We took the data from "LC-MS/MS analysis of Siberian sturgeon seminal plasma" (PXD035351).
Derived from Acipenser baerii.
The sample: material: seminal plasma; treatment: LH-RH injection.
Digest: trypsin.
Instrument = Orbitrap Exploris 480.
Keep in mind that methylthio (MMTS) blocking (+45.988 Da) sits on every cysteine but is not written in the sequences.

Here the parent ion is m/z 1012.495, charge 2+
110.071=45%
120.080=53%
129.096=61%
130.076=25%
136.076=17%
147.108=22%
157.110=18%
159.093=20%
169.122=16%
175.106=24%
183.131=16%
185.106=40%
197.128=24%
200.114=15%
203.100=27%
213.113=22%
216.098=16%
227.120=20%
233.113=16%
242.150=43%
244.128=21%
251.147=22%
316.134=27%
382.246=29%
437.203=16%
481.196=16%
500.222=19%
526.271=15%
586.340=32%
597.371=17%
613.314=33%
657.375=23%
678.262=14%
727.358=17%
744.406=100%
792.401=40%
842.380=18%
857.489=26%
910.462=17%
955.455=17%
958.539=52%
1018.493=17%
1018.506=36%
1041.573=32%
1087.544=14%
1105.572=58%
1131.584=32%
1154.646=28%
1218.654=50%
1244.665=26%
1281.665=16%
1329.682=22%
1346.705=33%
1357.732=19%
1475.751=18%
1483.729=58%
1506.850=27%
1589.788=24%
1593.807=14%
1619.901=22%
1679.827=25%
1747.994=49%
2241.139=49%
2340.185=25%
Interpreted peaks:
110.071  imm(H)
120.080  imm(F)
175.106  a2
203.100  b2
216.098  int(SAG)
316.134  b3-H2O
382.246  y3
586.340  y5
657.375  y6
744.406  y7
857.489  y8
958.539  y9
1041.573  y10-CH4SO
1087.544  y10-H2O
1105.572  y10
1218.654  y11
1329.682  y12-NH3
1346.705  y12
1475.751  y13
1589.788  y14
Proposed sequence: TTMTNEQLM(ox)TISAGFHLL - firm, 99%
PTMs: oxidation on M9
Calculated mass: 2022.9754 Da
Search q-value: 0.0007
Peptide ends: one end was not made by the enzyme